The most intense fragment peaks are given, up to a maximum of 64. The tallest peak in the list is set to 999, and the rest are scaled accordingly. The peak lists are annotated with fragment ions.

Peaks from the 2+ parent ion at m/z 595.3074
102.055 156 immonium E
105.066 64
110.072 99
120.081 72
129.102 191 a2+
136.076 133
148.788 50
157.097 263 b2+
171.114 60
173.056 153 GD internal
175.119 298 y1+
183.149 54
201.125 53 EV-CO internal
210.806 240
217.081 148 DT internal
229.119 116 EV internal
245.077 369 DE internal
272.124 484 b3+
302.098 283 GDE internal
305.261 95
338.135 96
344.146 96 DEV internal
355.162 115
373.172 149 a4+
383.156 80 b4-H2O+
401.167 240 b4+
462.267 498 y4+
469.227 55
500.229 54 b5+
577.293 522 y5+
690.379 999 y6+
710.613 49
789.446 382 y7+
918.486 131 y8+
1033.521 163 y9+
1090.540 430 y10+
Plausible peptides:
1) VGDEVLDTSVR (99%)
Chemical formula: C49H84N14O20; Explained intensity: 84%; Bond coverage: 8 of 10; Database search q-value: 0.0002; Protein: ATP synthase subunit delta (atpH, Q0K5M4); Location: 158-168; Precursor neutral mass: 1188.600 Da; Residues the ladder does not order: T8-V10

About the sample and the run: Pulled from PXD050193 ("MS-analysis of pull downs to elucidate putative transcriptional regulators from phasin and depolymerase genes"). The sample material stems from Cupriavidus necator H16. The sample: strain: Re2058/pCB113 (derived from H16); material: promoter pull-down eluate from crude protein extract; medium: mineral salts medium with canola oil and urea; treatment: promoter DNA pull-down. Enzyme used for proteolysis: trypsin. Instrument of acquisition: Q Exactive HF. Fragment m/z values are singly charged equivalents where a charge could be assigned, and as recorded otherwise.